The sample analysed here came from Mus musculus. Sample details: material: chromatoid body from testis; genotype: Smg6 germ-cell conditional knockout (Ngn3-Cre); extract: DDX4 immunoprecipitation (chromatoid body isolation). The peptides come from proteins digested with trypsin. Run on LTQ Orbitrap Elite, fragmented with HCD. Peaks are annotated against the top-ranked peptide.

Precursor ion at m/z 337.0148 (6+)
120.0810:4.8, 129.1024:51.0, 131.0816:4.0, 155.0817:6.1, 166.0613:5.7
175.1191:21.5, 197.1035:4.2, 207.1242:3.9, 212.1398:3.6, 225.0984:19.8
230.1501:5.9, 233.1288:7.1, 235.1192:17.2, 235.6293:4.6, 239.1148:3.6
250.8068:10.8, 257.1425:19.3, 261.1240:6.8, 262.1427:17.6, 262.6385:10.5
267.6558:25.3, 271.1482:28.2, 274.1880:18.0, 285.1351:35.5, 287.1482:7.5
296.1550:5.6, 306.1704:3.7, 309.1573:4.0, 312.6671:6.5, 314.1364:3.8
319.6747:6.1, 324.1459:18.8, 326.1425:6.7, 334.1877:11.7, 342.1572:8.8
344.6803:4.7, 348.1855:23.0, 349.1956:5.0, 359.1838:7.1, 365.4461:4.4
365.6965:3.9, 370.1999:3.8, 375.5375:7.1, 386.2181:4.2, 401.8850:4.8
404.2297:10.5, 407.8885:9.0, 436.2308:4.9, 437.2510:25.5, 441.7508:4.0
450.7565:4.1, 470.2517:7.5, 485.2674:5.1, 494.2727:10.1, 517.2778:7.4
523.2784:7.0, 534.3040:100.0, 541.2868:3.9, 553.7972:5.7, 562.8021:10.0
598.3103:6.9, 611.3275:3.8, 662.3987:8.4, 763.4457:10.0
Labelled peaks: 175.1191 is y1 +R, 274.1880 is y2 +V, 437.2510 is y3 +Y, 534.3040 is y4 +P, 267.6558 is y4++, 662.3987 is y5 +K, 763.4457 is y6 +T, 450.7565 is y7++ +H, 494.2727 is y8++ +S, 562.8021 is y9++ +H, 375.5375 is y9+++, 611.3275 is y10++ +P, 407.8885 is y10+++, 285.1351 is b2 +HF, 342.1572 is b3 +G, 470.2517 is b4 +K, 235.6293 is b4++, 541.2868 is b5 +A, 271.1482 is b5++, 319.6747 is b6++ +P, 348.1855 is b7++ +G, 517.2778 is y4-NH3, 441.7508 is y7-H2O++, 485.2674 is y8-H2O++, 553.7972 is y9-H2O++, 324.1459 is b3-H2O, 523.2784 is b5-H2O, 262.1427 is b5-H2O++, 257.1425 is a2, 155.0817 is int. PG, 197.1035 is int. HS-CO, 207.1242 is int. PH-CO, 212.1398 is int. TK-H2O, 225.0984 is int. HS, 230.1501 is int. TK, 233.1288 is int. PY-CO, 235.1192 is int. PH, 239.1148 is int. HT, 261.1240 is int. PY, 404.2297 is int. FGKA, 120.0810 is immonium F
Putative peptide: HFGKAPGTPHSHTKPYVR
How sure: 99%
Alternatives: none found
Molecular formula: C92H137N29O23
Calculated mass: 2016.0442 Da
Explained intensity: 75%
Bond coverage: 16 of 17
Source protein: Large ribosomal subunit protein eL18 (Rpl18, P35980)
Location: 151-168
Observed mass: 2016.045 Da
Stretches of unproven order: H1-F2